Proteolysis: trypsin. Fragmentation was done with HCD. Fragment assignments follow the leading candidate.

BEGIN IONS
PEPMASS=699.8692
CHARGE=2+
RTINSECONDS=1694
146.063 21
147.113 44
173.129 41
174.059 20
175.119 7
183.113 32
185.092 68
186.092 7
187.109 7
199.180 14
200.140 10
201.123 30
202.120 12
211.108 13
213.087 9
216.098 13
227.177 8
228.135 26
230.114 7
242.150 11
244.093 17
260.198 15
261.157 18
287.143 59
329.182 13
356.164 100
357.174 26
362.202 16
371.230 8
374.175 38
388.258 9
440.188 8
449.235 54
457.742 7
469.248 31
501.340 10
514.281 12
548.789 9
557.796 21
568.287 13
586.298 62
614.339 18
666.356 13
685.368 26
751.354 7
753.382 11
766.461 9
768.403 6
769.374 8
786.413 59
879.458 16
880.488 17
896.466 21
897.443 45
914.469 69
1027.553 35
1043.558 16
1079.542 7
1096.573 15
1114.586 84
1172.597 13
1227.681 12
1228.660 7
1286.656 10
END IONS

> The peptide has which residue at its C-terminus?
It is lysine (K).

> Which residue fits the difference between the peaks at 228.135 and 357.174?
Subtraction gives 129.039, which matches the residue mass of glutamate (E) (129.043).

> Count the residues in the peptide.
Residue count: 11.

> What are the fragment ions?
147.113 y1; 200.140 a2; 211.108 b2-NH3; 228.135 b2; 260.198 y2; 329.182 a3; 357.174 b3; 371.230 y3-NH3; 388.258 y3; 501.340 y4; 586.298 y9 2+

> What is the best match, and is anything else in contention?
INEYNTYIQLK [98%]

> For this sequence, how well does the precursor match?
The theoretical m/z is 699.8668, which gives an error of +3.4 ppm.

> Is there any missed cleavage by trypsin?
No.